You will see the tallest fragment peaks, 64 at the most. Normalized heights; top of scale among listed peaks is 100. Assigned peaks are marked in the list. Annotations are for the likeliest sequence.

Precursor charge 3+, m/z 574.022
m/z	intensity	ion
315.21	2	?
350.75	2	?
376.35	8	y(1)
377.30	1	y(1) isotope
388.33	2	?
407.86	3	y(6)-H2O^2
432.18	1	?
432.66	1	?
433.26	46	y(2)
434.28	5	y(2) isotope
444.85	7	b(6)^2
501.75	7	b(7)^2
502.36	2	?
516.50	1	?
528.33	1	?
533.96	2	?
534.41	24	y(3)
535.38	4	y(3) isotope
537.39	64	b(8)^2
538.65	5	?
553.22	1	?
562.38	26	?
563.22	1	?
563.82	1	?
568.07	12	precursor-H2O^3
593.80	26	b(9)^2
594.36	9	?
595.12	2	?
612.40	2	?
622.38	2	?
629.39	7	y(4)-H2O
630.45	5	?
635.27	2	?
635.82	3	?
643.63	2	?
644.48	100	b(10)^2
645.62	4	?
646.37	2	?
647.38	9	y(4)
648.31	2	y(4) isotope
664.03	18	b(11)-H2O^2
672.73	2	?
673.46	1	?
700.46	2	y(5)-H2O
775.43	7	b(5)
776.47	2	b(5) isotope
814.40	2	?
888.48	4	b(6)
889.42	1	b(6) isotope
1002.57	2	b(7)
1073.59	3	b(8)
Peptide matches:
  [+229.1629]-TLPAYLNALTGK[+229.1629]: almost certain, 99%
Mods: a TMT 6/10/11-plex tag on the N-terminus and a TMT 6/10/11-plex tag on K12
Elemental formula: C74[13C]8H136N16[15N]2O21
Calculated monoisotopic mass: 1719.0337 Da
Intensity explained: 80%
Bonds covered: 7 of 11
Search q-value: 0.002
Protein's organism: Escherichia coli
Cleavage: one end was not made by the enzyme

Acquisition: The sample material stems from Escherichia coli. Conditions of this sample: strain: DH5-alpha; material: cell lysate digest; medium: LB broth. The enzyme used for digestion was trypsin. Tandem mass spectra were obtained on Orbitrap Fusion by means of CID fragmentation. Fragment tolerance: 0.5 m/z.